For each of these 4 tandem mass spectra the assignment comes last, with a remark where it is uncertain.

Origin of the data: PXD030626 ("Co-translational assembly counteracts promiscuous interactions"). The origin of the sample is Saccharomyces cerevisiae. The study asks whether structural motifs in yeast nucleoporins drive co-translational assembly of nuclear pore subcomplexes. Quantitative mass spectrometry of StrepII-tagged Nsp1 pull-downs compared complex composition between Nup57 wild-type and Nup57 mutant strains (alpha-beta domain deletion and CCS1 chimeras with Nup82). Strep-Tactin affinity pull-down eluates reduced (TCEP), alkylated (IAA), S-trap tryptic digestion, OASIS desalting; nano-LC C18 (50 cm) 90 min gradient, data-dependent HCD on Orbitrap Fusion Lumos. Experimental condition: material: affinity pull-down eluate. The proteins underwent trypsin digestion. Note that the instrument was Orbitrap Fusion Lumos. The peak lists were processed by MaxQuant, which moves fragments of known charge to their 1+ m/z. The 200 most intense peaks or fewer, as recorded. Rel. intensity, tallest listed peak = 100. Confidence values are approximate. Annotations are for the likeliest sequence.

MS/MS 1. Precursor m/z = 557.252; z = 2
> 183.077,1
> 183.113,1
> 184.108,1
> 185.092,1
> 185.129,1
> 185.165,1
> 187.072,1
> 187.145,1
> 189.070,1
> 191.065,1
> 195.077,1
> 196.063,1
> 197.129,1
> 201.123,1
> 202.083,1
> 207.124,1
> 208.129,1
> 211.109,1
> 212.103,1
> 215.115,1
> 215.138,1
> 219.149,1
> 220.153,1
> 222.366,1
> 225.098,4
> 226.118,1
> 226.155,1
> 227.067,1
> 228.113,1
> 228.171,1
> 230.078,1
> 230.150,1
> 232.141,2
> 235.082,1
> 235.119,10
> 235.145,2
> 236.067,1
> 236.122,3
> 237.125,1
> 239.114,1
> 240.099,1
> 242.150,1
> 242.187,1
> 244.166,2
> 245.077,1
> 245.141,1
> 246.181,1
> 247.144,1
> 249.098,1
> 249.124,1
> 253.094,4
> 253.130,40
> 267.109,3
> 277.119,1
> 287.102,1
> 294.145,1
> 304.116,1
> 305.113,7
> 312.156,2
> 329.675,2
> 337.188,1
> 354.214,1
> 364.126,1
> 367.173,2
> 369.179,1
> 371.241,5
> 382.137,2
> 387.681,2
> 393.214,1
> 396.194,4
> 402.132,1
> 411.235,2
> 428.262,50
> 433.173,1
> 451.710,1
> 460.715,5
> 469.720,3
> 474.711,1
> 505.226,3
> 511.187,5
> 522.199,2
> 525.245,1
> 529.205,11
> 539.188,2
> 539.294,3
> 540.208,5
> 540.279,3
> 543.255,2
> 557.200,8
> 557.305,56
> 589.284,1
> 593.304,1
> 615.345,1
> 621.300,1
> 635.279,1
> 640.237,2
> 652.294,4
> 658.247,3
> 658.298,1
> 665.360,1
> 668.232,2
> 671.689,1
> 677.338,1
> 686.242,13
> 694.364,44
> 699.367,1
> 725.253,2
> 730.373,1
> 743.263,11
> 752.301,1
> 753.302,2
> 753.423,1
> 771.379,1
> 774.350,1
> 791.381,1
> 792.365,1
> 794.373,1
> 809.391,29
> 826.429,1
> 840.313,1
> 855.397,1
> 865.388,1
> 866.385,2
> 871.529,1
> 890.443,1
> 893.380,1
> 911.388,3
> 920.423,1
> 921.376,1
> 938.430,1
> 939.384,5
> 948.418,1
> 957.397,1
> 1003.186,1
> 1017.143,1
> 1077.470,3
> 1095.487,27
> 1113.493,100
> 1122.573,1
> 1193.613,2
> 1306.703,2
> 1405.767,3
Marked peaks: 371.241 y(3); 428.262 y(4); 694.364 y(6); 809.391 y(7); 938.430 y(8); 469.720 y(8)++; 305.113 b(2); 686.242 b(5); 743.263 b(6); 840.313 b(7); 939.384 b(8); 354.214 y(3)-NH3; 411.235 y(4)-NH3; 539.294 y(5)-H2O; 540.279 y(5)-NH3; 677.338 y(6)-NH3; 791.381 y(7)-H2O; 792.365 y(7)-NH3; 396.194 y(7)-H2O++; 920.423 y(8)-H2O; 460.715 y(8)-H2O++; 287.102 b(2)-H2O; 402.132 b(3)-H2O; 539.188 b(4)-H2O; 668.232 b(5)-H2O; 725.253 b(6)-H2O; 921.376 b(8)-H2O; 277.119 a(2); 658.247 a(5); 911.388 a(8); 1113.493 precursor; 187.072 int. EG; 197.129 int. PV; 225.098 int. DH-CO; 227.067 int. ED-H2O; 239.114 int. HE-CO; 245.077 int. ED; 249.098 int. HE-H2O; 253.094 int. DH; 267.109 int. HE; 364.126 int. EDH-H2O; 382.137 int. EDH
Potential peptides:
#1 [Formyl]-FEDHEGPVR | good
Modifications: formylation on the N-terminus; Stretches of unproven order: H4-E5

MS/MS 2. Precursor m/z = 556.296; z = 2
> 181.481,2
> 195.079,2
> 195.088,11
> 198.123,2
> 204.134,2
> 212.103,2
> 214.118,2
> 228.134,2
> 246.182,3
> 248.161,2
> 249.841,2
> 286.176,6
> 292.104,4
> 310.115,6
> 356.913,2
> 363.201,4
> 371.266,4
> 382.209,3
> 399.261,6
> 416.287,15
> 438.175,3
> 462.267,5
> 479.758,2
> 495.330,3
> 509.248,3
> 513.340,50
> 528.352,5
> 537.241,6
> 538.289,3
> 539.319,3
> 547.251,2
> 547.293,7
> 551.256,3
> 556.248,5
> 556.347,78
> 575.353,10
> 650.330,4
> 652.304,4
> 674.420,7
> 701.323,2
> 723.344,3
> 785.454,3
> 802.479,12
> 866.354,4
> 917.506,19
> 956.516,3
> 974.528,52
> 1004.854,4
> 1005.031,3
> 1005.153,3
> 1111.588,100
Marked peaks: 363.201 y(3); 462.267 y(4); 575.353 y(5); 674.420 y(6); 802.479 y(7); 917.506 y(8); 974.528 y(9); 195.088 b(2); 310.115 b(3); 438.175 b(4); 537.241 b(5); 650.330 b(6); 785.454 y(7)-NH3; 956.516 y(9)-H2O; 292.104 b(3)-H2O; 509.248 a(5); 547.293 precursor-H2O++; 1111.588 precursor; 399.261 int. VLVS
Potential peptides:
#1 HGDQVLVSTR | firm
Modifications: none; Stretches of unproven order: S8-R10

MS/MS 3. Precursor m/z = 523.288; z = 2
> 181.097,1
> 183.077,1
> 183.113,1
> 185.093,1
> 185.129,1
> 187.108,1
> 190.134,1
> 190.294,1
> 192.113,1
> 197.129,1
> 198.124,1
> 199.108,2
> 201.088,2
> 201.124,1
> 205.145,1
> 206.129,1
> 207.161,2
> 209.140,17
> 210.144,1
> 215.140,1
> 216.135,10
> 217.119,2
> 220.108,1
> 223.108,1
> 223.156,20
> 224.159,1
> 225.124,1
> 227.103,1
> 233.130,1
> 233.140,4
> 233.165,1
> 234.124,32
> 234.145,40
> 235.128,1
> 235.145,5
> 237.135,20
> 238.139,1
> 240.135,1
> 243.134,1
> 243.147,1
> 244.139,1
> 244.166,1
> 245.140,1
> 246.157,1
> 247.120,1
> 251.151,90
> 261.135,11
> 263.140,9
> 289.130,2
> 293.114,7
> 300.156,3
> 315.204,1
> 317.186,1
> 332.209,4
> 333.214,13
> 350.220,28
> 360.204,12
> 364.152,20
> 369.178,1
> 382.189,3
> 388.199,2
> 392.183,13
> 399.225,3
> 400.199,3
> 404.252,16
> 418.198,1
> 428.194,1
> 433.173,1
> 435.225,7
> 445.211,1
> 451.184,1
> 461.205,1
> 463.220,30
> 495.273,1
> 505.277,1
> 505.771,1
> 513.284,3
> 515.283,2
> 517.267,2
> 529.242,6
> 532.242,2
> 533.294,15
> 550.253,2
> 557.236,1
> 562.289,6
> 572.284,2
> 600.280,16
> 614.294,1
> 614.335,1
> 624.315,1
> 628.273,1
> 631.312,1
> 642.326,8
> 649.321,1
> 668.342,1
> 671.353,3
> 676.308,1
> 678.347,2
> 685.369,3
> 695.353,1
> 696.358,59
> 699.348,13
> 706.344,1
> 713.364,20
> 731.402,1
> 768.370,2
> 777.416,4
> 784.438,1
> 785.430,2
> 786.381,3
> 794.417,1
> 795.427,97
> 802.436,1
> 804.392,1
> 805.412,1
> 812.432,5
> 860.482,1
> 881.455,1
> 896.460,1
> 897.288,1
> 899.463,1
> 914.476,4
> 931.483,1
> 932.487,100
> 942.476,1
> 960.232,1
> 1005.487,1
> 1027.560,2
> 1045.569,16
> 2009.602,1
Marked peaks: 234.145 y(2); 333.214 y(3); 404.252 y(4); 533.294 y(5); 696.358 y(6); 795.427 y(7); 932.487 y(8); 251.151 b(2); 350.220 b(3); 513.284 b(4); 642.326 b(5); 713.364 b(6); 812.432 b(7); 899.463 b(8); 216.135 y(2)-H2O; 217.119 y(2)-NH3; 315.204 y(3)-H2O; 515.283 y(5)-H2O; 678.347 y(6)-H2O; 777.416 y(7)-H2O; 914.476 y(8)-H2O; 233.140 b(2)-H2O; 332.209 b(3)-H2O; 495.273 b(4)-H2O; 624.315 b(5)-H2O; 695.353 b(6)-H2O; 794.417 b(7)-H2O; 881.455 b(8)-H2O; 223.156 a(2); 614.335 a(5); 685.369 a(6); 784.438 a(7); 1045.569 precursor; 183.077 int. EA-H2O; 187.108 int. VS; 201.088 int. EA; 209.140 int. HV-CO; 235.145 int. VY-CO; 237.135 int. HV; 263.140 int. VY; 293.114 int. YE; 300.156 int. EAV; 364.152 int. YEA; 392.183 int. VYE; 400.199 int. HVY; 463.220 int. VYEA; 529.242 int. HVYE; 210.144 int. HV-CO isotope; 224.159 a(2) isotope; 238.139 int. HV isotope
Potential peptides:
#1 IHVYEAVSK | firm
Modifications: none; Stretches of unproven order: none

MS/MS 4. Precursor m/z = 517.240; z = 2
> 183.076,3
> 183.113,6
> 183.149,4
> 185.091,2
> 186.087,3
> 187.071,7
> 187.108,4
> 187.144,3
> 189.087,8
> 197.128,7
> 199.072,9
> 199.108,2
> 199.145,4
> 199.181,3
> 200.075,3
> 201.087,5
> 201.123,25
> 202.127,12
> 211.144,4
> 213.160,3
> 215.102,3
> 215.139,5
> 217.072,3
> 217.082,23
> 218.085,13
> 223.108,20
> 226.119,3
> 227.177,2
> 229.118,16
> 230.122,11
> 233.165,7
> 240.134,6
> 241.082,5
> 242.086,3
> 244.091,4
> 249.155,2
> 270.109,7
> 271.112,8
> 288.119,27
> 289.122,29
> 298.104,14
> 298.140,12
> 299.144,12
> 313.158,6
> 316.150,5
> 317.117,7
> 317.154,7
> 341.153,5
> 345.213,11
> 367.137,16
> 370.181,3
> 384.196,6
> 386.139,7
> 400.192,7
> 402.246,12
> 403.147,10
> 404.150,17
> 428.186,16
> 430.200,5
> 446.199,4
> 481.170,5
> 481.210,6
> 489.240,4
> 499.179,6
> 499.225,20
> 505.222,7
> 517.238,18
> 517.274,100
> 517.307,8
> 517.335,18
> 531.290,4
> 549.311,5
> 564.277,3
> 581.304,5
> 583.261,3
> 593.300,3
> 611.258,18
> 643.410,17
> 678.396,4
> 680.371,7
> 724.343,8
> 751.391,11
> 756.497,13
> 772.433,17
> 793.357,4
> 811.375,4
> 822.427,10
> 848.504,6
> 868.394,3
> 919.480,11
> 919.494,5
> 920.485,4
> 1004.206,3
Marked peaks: 223.108 y(2); 367.137 b(3); 611.258 b(5); 724.343 b(6); 811.375 b(7); 868.394 b(8); 793.357 b(7)-H2O; 583.261 a(5); 517.238 precursor++
Potential peptides:
#1 HNDPFLSGF | fair